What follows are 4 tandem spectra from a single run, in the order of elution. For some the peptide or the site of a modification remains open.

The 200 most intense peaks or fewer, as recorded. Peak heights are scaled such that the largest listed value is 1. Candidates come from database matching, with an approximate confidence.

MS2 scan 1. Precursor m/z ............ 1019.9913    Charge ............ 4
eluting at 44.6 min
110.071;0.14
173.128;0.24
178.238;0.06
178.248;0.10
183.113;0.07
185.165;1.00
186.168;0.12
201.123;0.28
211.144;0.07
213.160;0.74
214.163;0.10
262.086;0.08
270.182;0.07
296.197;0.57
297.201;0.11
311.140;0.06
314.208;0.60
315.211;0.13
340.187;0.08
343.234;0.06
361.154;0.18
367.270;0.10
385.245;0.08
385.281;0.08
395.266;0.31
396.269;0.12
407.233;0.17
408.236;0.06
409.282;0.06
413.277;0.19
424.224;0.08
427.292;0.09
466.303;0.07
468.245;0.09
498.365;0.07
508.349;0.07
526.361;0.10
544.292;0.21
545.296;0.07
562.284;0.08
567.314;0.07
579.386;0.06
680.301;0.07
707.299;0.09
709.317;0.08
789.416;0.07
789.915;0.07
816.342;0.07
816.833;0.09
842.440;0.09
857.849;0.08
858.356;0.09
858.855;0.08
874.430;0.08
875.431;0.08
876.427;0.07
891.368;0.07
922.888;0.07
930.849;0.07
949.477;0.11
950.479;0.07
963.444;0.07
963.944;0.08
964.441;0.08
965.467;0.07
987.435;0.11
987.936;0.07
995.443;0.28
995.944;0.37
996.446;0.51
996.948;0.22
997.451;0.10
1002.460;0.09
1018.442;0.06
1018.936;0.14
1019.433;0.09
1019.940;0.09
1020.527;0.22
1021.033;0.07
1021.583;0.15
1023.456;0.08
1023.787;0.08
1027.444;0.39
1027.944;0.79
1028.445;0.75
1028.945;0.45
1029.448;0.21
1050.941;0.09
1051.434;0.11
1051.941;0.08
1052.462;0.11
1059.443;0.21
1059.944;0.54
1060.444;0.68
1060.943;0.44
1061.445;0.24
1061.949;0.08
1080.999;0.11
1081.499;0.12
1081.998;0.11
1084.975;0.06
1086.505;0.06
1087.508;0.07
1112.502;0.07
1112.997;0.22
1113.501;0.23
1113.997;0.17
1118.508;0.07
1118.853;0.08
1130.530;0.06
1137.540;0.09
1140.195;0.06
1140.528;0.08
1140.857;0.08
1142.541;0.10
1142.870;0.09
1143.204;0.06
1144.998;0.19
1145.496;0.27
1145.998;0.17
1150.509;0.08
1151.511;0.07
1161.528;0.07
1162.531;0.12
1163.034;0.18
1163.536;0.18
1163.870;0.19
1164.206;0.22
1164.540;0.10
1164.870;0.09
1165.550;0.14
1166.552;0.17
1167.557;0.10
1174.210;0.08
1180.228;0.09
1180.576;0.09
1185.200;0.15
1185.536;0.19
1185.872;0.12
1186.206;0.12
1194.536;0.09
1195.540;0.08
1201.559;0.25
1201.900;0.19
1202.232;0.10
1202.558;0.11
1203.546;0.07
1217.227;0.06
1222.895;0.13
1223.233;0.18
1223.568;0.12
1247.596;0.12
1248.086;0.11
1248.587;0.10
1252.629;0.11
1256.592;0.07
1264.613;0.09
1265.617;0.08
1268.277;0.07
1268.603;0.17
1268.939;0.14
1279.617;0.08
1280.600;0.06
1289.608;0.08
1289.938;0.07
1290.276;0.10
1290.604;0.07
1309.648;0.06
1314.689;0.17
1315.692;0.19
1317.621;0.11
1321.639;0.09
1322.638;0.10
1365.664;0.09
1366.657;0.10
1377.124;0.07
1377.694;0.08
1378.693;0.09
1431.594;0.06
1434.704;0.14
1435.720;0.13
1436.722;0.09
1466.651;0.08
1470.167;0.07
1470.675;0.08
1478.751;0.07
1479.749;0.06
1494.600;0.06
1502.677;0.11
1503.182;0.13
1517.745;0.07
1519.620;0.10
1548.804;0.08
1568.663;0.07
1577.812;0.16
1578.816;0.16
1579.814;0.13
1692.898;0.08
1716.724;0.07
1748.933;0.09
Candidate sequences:
* LVTVLAEATIHNEEGLVGIPLEMHNDDM(diox)EGC(cam)IHM(ox)LK, 25%
* LVTVLAEATIHNEEGLVGIPLEM(diox)HNDDMEGC(cam)IHM(ox)LK, 15%
* another sequence or form, 60%
Peak assignments (top candidate):
- immonium H, 110.071
- a2, 185.165
- a2 13C, 186.168
- b2, 213.160
- b2 13C, 214.163
- internal-GLV, 270.182
- b3-H2O, 296.197
- b3-H2O 13C, 297.201
- b3, 314.208
- b3 13C, 315.211
- internal-PLE, 340.187
- y3-CH4SO, 343.234
- internal-TVLA, 385.245
- a4, 385.281
- b4-H2O, 395.266
- b4-H2O 13C, 396.269
- y3, 407.233
- y3 13C, 408.236
- b4, 413.277
- a5, 498.365
- b5-H2O, 508.349
- b5, 526.361
- y4, 544.292
- y4 13C, 545.296
- b6-H2O, 579.386
- b15++, 789.416
- b15++ 13C, 789.915
- y7, 874.430
- y7 13C, 875.431
- y7 13C2, 876.427
- y17-CH4SO++, 1027.444
- y17-CH4SO++ 13C, 1027.944
- y17-CH4SO++ 13C2, 1028.445
- y17-CH4SO++ 13C3, 1028.945
- y17++, 1059.443
- b15, 1577.812
- b15 13C, 1578.816
- b15 13C2, 1579.814

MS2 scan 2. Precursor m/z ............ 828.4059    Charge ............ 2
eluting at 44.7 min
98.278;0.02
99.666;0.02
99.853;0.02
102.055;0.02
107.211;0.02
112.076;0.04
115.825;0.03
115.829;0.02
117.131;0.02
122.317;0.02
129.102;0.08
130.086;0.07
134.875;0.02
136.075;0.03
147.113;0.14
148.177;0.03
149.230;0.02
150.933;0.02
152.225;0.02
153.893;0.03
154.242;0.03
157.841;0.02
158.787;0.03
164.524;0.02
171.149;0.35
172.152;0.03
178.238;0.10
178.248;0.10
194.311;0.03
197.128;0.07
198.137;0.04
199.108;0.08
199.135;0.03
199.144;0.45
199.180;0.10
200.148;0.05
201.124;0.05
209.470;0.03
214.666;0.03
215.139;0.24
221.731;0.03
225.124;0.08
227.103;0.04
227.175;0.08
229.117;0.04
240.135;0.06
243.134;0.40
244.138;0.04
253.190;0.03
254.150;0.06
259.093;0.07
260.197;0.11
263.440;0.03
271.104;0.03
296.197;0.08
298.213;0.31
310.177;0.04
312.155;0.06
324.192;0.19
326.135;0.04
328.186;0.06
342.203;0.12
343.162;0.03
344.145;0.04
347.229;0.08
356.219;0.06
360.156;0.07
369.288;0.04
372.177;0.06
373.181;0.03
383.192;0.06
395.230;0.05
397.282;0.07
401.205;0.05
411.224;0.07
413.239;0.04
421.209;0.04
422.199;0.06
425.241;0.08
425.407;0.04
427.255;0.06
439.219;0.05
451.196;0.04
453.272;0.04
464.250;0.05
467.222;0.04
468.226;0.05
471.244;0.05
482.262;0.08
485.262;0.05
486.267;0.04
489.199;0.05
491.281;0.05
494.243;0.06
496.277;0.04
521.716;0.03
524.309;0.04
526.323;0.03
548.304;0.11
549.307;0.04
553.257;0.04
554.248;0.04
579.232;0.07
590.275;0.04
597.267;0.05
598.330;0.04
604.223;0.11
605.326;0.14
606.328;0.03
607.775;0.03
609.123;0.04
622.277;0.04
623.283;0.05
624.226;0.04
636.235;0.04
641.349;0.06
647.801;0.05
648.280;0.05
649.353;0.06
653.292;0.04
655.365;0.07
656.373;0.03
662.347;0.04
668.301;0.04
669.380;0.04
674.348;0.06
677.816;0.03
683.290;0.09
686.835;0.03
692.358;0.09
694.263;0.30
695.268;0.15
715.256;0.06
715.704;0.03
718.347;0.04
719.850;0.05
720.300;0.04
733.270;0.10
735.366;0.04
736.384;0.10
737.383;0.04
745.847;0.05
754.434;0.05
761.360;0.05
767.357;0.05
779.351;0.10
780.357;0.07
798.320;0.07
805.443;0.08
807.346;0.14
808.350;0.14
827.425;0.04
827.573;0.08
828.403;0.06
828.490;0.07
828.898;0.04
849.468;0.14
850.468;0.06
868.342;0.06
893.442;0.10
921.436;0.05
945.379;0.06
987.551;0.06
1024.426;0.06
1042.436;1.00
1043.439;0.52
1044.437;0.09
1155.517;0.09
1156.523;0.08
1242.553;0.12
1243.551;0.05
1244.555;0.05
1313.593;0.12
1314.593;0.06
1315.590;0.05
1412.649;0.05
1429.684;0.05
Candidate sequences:
* VVVVEDLISTGGSSLK plus an iron(III) ion in place of three protons (+52.911 Da), site not determined, 90%
Peak assignments:
- y1-H2O, 129.102
- y1-NH3, 130.086
- y1, 147.113
- a2, 171.149
- a2 13C, 172.152
- b2, 199.144
- b2 13C, 200.148
- y2, 260.197
- b3, 298.213
- y3, 347.229
- a4, 369.288
- b4, 397.282
- y9++, 425.241
- y5, 491.281
- y6, 548.304
- y6 13C, 549.307
- b5, 579.232
- y7, 649.353
- b6, 694.263
- b6 13C, 695.268
- y8, 736.384
- y8 13C, 737.383
- a7, 779.351
- a7 13C, 780.357
- b7, 807.346
- b7 13C, 808.350
- p++, 828.403
- p++ 13C, 828.898
- y9, 849.468
- y9 13C, 850.468
Probably mixed in: ELVASIPFDEDEYK, 2+, precursor 827.90. Ions: b2 243.134, y2 310.177, b3 342.203, b4 413.239, y3 439.219, y4 554.248, y5 683.290, y6 798.320, y7 945.379, y8 1042.436, y9 1155.517, y10 1242.553, y11 1313.593, y12 1412.649

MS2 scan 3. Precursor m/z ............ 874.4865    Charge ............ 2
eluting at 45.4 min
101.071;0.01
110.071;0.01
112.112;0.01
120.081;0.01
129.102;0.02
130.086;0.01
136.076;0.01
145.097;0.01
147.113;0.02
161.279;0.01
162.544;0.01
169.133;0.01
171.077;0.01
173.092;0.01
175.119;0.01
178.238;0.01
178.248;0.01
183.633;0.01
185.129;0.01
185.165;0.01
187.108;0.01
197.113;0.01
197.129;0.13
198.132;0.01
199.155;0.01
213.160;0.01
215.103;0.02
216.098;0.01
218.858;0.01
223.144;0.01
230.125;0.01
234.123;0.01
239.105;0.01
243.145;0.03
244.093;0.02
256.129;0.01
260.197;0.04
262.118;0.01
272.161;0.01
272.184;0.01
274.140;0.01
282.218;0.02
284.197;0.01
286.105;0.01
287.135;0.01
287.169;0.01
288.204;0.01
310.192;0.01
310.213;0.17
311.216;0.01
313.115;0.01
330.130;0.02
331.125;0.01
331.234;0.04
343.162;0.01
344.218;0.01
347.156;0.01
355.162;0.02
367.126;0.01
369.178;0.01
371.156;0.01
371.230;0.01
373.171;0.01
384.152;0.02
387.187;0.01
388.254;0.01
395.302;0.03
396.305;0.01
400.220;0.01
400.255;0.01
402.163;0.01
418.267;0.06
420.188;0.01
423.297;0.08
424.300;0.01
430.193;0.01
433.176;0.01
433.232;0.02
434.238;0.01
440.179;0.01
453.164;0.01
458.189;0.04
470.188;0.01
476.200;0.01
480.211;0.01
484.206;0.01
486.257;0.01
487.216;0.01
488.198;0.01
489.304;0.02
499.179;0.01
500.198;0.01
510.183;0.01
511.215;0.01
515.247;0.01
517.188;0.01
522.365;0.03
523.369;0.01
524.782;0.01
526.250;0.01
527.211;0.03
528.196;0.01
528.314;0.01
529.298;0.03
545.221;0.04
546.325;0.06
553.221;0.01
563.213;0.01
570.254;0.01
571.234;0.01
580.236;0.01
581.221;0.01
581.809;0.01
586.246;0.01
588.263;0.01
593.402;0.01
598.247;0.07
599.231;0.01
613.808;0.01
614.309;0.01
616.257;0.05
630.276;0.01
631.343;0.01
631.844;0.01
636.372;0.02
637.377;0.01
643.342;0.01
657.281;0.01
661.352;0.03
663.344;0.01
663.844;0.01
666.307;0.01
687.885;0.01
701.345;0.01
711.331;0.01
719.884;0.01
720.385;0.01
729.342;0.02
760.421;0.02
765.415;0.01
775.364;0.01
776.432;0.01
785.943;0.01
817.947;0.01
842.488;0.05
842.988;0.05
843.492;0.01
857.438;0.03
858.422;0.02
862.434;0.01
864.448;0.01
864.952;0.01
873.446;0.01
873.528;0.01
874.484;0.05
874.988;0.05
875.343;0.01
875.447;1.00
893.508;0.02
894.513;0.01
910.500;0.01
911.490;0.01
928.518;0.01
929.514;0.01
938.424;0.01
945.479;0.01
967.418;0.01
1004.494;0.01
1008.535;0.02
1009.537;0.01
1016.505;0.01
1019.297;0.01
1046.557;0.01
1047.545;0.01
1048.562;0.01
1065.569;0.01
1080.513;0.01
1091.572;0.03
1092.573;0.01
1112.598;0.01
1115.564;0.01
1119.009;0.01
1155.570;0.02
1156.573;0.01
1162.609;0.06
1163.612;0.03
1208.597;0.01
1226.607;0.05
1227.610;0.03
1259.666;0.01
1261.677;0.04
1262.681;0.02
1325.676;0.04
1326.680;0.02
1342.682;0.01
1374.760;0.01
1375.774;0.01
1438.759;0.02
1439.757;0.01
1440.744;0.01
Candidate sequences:
* (+26)-IGIIVAM(ox)DKEFTQLK, 90%
Peak assignments:
- immonium Q, 101.071
- a1, 112.112
- immonium F, 120.081
- y1-H2O, 129.102
- y1-NH3, 130.086
- y1, 147.113
- a2, 169.133
- b2, 197.129
- b2 13C, 198.132
- y2, 260.197
- a3, 282.218
- internal-GII, 284.197
- b3, 310.213
- b3 13C, 311.216
- internal-DKE-H2O, 355.162
- y3-NH3, 371.230
- internal-DKE, 373.171
- y3, 388.254
- a4, 395.302
- a4 13C, 396.305
- b4, 423.297
- b4 13C, 424.300
- internal-VAM(ox)D, 433.176
- y4, 489.304
- b5, 522.365
- b5 13C, 523.369
- y10-CH4SO++, 581.809
- b6, 593.402
- y10++, 613.808
- y10++ 13C, 614.309
- y11-CH4SO++, 631.343
- y11-CH4SO++ 13C, 631.844
- y5, 636.372
- y5 13C, 637.377
- y11++, 663.344
- y11++ 13C, 663.844
- y12-CH4SO++, 687.885
- y12++, 719.884
- y12++ 13C, 720.385
- y6, 765.415
- y13++, 776.432
- p-CH4SO++, 842.488
- p-CH4SO++ 13C, 842.988
- p-CH4SO++ 13C2, 843.492
- p++, 874.484
- p++ 13C, 874.988
- y7, 893.508
- y7 13C, 894.513
- y8, 1008.535
- y8 13C, 1009.537
- y9-CH4SO, 1091.572
- y9-CH4SO 13C, 1092.573
- b10, 1112.598
- y9, 1155.570
- y9 13C, 1156.573
- y10-CH4SO, 1162.609
- y10-CH4SO 13C, 1163.612
- y10-H2O, 1208.597
- y10, 1226.607
- y10 13C, 1227.610
- b11, 1259.666
- y11-CH4SO, 1261.677
- y11-CH4SO 13C, 1262.681
- y11, 1325.676
- y11 13C, 1326.680
- y12-CH4SO, 1374.760
- y12-CH4SO 13C, 1375.774
- y12, 1438.759
- y12 13C, 1439.757

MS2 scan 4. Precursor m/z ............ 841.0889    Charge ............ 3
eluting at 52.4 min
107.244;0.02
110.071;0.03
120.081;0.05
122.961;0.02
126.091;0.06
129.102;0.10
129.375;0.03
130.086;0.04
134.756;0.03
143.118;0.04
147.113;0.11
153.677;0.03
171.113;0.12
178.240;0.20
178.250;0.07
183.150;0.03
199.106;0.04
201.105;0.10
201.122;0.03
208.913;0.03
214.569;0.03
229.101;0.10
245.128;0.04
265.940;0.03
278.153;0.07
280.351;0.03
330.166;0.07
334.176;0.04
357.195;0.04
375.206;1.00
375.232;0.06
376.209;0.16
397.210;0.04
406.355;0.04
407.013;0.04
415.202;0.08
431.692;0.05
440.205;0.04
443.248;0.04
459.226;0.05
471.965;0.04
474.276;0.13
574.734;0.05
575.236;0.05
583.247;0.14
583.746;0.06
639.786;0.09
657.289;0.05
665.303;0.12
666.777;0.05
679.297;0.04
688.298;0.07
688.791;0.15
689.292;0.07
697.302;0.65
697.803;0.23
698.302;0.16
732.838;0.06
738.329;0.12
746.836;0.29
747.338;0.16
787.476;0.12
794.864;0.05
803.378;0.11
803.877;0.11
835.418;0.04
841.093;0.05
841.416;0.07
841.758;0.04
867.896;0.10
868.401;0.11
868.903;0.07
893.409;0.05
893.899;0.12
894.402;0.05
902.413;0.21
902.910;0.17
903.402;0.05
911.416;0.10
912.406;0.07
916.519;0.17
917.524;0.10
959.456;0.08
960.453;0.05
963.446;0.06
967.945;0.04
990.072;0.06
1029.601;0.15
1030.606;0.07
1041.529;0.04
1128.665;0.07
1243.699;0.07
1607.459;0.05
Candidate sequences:
* (ac)-KYSTM(ox)THEELDVLESILVPMK, 85%
* another sequence or form, 15%
Peak assignments:
- immonium H, 110.071
- y1-H2O, 129.102
- y1-NH3, 130.086
- a1, 143.118
- y1, 147.113
- b1, 171.113
- internal-PM-CO, 201.105
- internal-SI, 201.122
- internal-PM, 229.101
- y2, 278.153
- internal-LES, 330.166
- b2, 334.176
- y3-H2O, 357.195
- y3, 375.206
- y3 13C, 376.209
- internal-LESI, 443.248
- y4, 474.276
- b9-NH3++, 574.734
- b9-NH3++ 13C, 575.236
- b9++, 583.247
- b9++ 13C, 583.746
- b10++, 639.786
- b11-H2O++, 688.298
- b11-NH3++, 688.791
- b11-NH3++ 13C, 689.292
- b11++, 697.302
- b11++ 13C, 697.803
- b11++ 13C2, 698.302
- b12-NH3++, 738.329
- b12++, 746.836
- b12++ 13C, 747.338
- y7, 787.476
- b13-NH3++, 794.864
- b13++, 803.378
- b13++ 13C, 803.877
- p-NH3+++, 835.418
- p+++, 841.093
- b14++, 867.896
- b14++ 13C, 868.401
- b14++ 13C2, 868.903
- b15-H2O++, 902.413
- b15-H2O++ 13C, 902.910
- b15++, 911.416
- y8, 916.519
- y8 13C, 917.524
- y9, 1029.601
- y9 13C, 1030.606
- y10, 1128.665
- y11, 1243.699

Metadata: The sample was sourced from Prevotella intermedia ATCC 25611 = DSM 20706. The sample: strain: ATCC 25611. Protein digestion was performed with trypsin. For these measurements the instrument was Orbitrap Fusion Lumos and fragmentation was done by HCD.